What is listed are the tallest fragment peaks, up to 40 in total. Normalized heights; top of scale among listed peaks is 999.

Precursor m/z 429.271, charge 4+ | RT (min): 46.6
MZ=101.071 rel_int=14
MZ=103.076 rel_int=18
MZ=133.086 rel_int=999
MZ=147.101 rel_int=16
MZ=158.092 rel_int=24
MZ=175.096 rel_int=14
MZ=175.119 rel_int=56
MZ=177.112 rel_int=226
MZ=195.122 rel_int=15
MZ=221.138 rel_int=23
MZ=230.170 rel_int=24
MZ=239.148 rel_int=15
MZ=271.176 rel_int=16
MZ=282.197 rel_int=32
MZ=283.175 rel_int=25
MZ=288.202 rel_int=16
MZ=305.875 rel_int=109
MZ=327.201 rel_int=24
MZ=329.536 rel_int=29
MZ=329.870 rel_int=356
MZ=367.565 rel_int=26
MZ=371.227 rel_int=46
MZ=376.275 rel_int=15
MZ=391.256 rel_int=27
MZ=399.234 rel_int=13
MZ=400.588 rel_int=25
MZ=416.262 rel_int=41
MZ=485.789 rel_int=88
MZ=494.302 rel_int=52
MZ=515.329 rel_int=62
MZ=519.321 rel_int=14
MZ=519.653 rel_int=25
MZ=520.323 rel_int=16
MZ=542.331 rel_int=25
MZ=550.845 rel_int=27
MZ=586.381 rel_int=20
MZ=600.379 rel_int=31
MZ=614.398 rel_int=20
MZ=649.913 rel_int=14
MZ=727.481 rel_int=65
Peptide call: [TMT6plex]-K[TMT6plex]REDLVVQIR [0.90]
PTMs: a TMT 6/10/11-plex tag on the N-terminus and a TMT 6/10/11-plex tag on K1; Calculated mass: 1713.0667 Da; Share of listed intensity explained: 38%; From protein: Importin subunit alpha (Q7KAV0); Position in protein: 22-31; Organism: Plasmodium falciparum; Precursor neutral mass: 1713.055 Da
Peak annotations: imm. Q (101.071), y1-NH3 (158.092), y1 (175.119), cleaved tag (230.170), y2-NH3 (271.176), y2 (288.202), int. VVQ (327.201), b4 3+ (329.870), b5 3+ (367.565), y3-NH3 (399.234), b6 3+ (400.588), y3 (416.262), b4-NH3 2+ (485.789), b4 2+ (494.302), y4 (515.329), b5-NH3 2+ (542.331), b5 2+ (550.845), b6 2+ (600.379), y5 (614.398), b7 2+ (649.913), y6 (727.481)

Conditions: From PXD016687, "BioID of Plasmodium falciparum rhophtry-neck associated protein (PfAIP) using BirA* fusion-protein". Sample: Plasmodium falciparum. Schizont-stage infected erythrocytes purified, lysed; streptavidin pull-down of biotinylated proteins, on-bead trypsin digestion, TMT6plex labelling and pooling; nanoLC C18 (HSS T3), Q Exactive Plus, positive DDA. Experimental condition: material: schizont-infected erythrocytes; genotype: PfAIP-2xFKBP-GFP with mCherry-FRB-BirA* ligase; extract: streptavidin enrichment of biotinylated proteins; method: TMT labelling, nanoLC-MS/MS Q Exactive Plus, positive DDA; mixed samples: rapalog-treated and untreated. The digesting enzyme was trypsin.